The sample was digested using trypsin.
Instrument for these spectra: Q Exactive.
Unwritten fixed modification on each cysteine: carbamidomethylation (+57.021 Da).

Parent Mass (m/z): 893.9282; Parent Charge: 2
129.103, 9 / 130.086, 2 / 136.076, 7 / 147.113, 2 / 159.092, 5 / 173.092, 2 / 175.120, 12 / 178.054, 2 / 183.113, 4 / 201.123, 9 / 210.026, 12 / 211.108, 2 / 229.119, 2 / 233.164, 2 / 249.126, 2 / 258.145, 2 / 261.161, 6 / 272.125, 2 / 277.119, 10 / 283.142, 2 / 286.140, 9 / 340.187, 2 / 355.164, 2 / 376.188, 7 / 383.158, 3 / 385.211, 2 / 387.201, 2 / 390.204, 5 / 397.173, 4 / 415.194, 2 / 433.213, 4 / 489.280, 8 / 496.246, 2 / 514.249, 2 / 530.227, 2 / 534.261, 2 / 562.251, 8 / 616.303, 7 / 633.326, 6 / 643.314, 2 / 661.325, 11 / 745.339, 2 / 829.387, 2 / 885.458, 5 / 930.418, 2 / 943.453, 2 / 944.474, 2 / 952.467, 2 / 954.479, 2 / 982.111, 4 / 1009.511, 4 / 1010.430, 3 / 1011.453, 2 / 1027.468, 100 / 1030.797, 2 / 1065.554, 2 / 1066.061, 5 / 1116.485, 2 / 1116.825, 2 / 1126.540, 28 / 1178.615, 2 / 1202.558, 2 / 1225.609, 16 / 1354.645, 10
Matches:
1) GDLFEVVPGQMFYER (very high)
Modifications: none | Chemical formula: C82H119N19O24S | Error: +1.3 ppm | Intensity explained: 70%
Annotation: [(136.076, "imm. Y"), (175.120, "y1"), (201.123, "internal DL-CO"), (229.119, "internal DL"), (233.164, "internal LF-CO"), (249.126, "internal FE-CO"), (258.145, "a3"), (261.161, "internal LF"), (277.119, "internal FE"), (283.142, "internal PGQ"), (286.140, "b3"), (376.188, "internal DLF"), (390.204, "internal LFE"), (415.194, "b4-H2O"), (433.213, "b4"), (534.261, "a5"), (562.251, "b5"), (633.326, "a6"), (643.314, "b6-H2O"), (661.325, "b6"), (745.339, "y5"), (930.418, "y7"), (1010.430, "y8-NH3"), (1027.468, "y8"), (1126.540, "y9"), (1225.609, "y10"), (1354.645, "y11")]